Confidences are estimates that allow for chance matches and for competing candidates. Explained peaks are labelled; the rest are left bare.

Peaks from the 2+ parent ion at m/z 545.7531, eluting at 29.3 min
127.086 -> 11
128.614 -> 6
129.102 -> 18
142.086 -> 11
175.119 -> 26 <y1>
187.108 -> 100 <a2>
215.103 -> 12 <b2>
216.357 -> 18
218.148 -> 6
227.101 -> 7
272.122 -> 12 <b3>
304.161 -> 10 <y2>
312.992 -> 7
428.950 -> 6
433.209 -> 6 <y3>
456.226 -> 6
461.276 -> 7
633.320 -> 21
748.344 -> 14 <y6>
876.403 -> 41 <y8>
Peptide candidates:
  DVGAESVEER	99%
Calculated mass: 1089.4938 Da
Precursor error: -2.0 ppm
Bond coverage: 6 of 9
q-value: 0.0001
Precursor neutral mass: 1089.492 Da
Specificity: one end was not made by the enzyme
Stretches of unproven order: D1-V2, E5-V7

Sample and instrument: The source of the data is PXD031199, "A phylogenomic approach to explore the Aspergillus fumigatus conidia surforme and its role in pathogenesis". The sample: material: conidial surface peptides (trypsin shaving); medium: potato dextrose agar. Digestion protease: trypsin. Run on Q Exactive HF.